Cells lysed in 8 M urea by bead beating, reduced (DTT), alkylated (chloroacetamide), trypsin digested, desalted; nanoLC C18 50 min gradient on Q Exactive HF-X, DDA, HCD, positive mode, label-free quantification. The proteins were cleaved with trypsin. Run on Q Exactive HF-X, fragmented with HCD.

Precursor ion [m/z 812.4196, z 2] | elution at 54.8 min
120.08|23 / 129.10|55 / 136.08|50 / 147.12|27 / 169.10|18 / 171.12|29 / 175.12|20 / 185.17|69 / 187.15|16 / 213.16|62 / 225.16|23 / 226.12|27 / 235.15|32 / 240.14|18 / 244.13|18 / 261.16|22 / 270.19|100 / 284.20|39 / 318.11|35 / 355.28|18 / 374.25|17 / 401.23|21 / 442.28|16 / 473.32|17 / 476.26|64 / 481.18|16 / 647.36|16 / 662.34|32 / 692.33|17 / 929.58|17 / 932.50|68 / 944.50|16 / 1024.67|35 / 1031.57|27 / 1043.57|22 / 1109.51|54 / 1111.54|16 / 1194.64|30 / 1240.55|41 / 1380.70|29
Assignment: DKGEYVGIDMDLLR
Probability correct: 98%
Next best: none found
Chemical formula: C70H114N18O24S | Precursor error: +16.8 ppm | Share of listed intensity explained: 26% | Source protein: Glutamine ABC transporter substrate-binding protein GlnH (BTBSAS_90038, A0A1D2L6T5) | Residues: 50-63
Ions assigned: 136.08 = Imm-Y, 175.12 = y1, 226.12 = b2-H2O, 244.13 = b2, 647.36 = y5, 662.34 = y11^2, 692.33 = b6, 932.50 = y8, 1031.57 = y9, 1194.64 = y10, 1380.70 = y12
Probably co-isolated: IGVIMGSTSDWPTMK [z=2] - 147.12 = y1, 171.12 = b2, 270.19 = b3, 476.26 = y4, 1109.51 = y10, 1240.55 = y11